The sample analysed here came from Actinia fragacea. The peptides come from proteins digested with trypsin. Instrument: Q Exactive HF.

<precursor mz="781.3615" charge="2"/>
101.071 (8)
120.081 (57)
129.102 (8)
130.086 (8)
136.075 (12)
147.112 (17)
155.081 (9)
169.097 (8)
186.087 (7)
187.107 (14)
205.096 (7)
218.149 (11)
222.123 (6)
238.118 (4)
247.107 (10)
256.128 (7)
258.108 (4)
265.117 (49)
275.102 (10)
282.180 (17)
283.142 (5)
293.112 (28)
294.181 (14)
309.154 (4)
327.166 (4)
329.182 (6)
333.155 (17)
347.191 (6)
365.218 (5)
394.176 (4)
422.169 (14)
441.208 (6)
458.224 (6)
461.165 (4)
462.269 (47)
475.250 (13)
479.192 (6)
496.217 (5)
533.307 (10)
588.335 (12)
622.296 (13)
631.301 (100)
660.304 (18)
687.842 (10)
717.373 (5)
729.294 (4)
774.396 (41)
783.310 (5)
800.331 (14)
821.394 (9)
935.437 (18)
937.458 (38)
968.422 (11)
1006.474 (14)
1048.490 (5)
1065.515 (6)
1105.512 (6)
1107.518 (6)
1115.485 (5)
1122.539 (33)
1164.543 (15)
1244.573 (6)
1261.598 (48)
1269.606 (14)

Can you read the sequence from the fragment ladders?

With m/z 781.3615 and charge 2+, the precursor has a neutral mass of 1560.708 Da.

y series read C-terminus first; origin at water plus a proton (19.018):
y1 147.112: +128.094 = K
y2 218.149: +71.037 = A
y3 347.191: +129.042 = E
y4 475.250: +128.059 = Q
y5 588.335: +113.085 = L/I
y6 717.373: +129.038 = E
y7 774.396: +57.023 = G
y8 937.458: +163.062 = Y
y9 1065.515: +128.057 = Q
y10 1122.539: +57.024 = G
y11 1269.606: +147.067 = F
From the last y ion up to MH+: 292.11 = a gap that could be E + Y

Combined: [gap 292.11]FGQYGELQEAK. These steps give only the mass of each gap. Any L could be I.

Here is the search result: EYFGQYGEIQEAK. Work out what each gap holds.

292.11 Da is EY, whose residues add up to 292.106.
The peptide's calculated mass is 1560.710 Da.

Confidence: 99%
Labelled peaks: 147.112 y1, 218.149 y2, 347.191 y3, 475.250 y4, 588.335 y5, 717.373 y6, 774.396 y7, 937.458 y8, 1065.515 y9, 1122.539 y10, 1269.606 y11, 293.112 b2, 129.102 y1-H2O, 130.086 y1-NH3, 329.182 y3-H2O, 458.224 y4-NH3, 1048.490 y9-NH3, 1105.512 y10-NH3, 275.102 b2-H2O, 422.169 b3-H2O, 479.192 b4-H2O, 265.117 a2, 186.087 int GQ, 205.096 int FG, 258.108 int QE, 333.155 int FGQ, 496.217 int YFGQ, 101.071 Imm-Q, 120.081 Imm-F, 136.075 Imm-Y
Looks chimeric with: VSLPGTANC(cam)QAPAFK, charge 2, m/z 780.89; its peaks: 187.107 b2, 294.181 y2, 365.218 y3, 462.269 y4, 533.307 y5, 821.394 y7, 935.437 y8, 1006.474 y9, 1107.518 y10, 1164.543 y11, 1261.598 y12